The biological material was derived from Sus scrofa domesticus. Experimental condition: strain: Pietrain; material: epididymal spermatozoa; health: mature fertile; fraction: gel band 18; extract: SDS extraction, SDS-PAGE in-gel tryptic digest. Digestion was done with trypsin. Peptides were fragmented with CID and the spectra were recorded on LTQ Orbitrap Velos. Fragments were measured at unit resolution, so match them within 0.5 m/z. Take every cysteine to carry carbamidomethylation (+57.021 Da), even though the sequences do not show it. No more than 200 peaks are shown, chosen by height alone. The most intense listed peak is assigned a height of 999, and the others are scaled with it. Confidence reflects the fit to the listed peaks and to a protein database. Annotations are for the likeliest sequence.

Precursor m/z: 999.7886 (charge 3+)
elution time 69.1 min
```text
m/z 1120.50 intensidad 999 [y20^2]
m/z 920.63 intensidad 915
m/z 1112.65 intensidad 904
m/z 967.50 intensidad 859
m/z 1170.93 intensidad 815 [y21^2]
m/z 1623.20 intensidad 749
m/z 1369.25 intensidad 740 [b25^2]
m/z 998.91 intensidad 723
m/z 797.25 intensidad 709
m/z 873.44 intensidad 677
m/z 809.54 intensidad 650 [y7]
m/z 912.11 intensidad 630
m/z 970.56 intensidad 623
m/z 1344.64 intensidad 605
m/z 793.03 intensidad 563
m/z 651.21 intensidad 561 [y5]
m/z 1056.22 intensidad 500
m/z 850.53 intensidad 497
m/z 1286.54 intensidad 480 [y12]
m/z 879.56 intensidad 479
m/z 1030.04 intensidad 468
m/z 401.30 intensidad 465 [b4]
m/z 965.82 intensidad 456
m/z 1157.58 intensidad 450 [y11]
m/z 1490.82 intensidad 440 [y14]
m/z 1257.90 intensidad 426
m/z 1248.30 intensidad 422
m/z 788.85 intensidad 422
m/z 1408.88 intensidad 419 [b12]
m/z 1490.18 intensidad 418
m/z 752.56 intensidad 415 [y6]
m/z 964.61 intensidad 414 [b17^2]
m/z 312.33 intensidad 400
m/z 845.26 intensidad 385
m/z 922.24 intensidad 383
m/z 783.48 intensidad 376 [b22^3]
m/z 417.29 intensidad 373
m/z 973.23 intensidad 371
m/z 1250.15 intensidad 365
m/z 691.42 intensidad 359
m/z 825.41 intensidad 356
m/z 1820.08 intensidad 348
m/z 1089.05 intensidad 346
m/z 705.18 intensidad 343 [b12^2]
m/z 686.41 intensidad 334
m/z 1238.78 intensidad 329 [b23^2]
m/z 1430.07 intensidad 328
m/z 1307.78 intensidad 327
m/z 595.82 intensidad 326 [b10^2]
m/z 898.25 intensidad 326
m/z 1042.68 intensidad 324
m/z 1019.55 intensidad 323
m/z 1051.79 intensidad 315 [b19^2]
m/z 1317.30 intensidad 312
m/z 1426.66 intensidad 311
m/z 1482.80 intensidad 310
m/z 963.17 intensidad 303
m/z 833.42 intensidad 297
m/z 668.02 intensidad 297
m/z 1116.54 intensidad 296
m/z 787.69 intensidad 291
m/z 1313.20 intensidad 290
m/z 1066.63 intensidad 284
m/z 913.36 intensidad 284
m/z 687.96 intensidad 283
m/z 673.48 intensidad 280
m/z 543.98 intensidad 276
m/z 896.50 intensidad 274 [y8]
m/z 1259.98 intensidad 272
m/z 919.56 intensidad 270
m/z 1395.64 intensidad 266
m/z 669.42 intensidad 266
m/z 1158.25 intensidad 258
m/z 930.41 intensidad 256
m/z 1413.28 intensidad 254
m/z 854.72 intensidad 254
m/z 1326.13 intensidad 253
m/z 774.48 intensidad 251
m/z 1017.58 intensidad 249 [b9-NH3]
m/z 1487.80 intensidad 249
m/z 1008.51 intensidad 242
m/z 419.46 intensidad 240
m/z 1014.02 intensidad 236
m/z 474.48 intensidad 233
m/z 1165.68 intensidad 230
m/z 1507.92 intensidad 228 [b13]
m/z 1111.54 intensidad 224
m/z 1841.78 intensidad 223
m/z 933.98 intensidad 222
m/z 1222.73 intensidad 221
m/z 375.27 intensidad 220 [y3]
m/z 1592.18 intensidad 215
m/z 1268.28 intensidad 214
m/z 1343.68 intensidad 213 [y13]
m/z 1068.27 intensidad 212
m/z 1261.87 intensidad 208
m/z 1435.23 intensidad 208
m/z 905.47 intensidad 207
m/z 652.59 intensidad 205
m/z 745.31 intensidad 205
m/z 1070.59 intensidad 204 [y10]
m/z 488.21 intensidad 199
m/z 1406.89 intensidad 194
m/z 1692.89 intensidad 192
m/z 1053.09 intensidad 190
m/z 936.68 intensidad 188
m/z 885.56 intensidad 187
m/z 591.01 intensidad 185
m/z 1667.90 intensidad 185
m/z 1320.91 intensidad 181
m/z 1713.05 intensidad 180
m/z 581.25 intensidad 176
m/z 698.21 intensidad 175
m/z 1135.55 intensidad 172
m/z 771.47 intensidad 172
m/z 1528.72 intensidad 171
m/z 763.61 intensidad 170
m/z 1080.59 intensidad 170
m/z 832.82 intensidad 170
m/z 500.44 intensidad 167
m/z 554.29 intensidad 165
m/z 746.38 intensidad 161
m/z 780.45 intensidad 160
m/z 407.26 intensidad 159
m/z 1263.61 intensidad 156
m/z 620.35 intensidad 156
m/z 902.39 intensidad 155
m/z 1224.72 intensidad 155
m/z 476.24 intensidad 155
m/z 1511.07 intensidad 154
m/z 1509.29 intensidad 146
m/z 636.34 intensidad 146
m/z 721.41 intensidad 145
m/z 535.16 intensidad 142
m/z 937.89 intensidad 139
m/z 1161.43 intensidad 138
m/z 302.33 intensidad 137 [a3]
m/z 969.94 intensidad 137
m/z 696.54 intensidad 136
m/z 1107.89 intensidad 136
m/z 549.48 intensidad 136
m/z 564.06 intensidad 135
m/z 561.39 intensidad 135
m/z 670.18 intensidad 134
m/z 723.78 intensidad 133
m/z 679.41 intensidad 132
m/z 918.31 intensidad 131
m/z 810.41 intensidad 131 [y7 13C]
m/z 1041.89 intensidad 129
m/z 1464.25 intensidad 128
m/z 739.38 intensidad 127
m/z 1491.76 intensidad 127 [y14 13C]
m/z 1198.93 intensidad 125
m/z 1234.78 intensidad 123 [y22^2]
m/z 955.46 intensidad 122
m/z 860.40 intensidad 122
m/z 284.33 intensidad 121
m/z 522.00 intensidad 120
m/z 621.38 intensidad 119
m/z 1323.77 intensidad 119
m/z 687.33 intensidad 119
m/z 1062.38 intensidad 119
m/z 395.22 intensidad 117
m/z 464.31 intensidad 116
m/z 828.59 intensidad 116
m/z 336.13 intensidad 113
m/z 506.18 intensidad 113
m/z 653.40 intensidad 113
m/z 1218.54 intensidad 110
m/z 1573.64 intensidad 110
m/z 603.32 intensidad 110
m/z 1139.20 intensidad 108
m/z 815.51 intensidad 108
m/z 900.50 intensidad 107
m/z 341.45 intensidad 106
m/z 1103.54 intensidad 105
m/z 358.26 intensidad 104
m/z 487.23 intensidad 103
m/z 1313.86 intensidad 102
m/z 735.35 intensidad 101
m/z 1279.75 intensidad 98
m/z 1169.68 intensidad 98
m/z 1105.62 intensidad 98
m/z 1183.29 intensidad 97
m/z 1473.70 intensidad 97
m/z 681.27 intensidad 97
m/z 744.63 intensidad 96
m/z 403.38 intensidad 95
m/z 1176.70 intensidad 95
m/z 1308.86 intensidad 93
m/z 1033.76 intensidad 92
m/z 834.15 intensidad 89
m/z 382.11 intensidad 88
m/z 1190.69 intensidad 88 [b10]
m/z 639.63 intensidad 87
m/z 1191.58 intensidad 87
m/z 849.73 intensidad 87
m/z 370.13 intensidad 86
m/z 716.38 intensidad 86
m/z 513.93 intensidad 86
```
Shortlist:
- (ac)-ASEAEKTFQRFAVFGESSSSGTEM(ox)NNK (confidence 99%)
Mods: acetylation on the N-terminus and oxidation on M24
Formula: C126H193N35O48S
Explained intensity: 21%
Bond coverage: 18 of 26
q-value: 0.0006
Source protein: Tubulin polymerization promoting protein family member 2 (TPPP2, A0A8D0QLY7)
Protein positions: 2-28
Measured neutral mass: 2996.344 Da